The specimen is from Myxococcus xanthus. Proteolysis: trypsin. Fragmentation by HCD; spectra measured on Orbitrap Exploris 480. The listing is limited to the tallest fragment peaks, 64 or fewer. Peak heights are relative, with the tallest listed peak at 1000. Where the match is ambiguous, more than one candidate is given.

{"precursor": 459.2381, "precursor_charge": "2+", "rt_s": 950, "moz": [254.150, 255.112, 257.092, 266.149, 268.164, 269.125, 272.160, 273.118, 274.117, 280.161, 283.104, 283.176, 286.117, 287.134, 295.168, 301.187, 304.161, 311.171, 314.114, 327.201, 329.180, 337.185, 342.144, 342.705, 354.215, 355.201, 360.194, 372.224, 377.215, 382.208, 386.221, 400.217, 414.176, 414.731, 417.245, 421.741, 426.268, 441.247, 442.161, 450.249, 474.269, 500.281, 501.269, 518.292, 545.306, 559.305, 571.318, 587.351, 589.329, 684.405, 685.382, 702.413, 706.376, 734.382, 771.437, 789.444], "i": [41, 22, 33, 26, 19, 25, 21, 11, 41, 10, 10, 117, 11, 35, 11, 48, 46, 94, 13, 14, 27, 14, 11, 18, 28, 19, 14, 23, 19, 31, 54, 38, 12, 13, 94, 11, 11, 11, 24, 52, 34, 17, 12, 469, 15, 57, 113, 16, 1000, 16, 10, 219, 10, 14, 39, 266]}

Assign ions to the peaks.
y5 at 589.33; y4 at 518.29; y5-H2O at 571.32; y3 at 417.25; y2 at 304.16; y3-NH3 at 400.22; y2-NH3 at 287.13; y4-H2O at 500.28; y4-NH3 at 501.27; y5(2+) at 295.17

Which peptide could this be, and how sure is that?
* AGEAATIER 95%

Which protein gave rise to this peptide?
Glycine--tRNA ligase beta subunit (glyS, Q1D7R9), residues 380 to 388.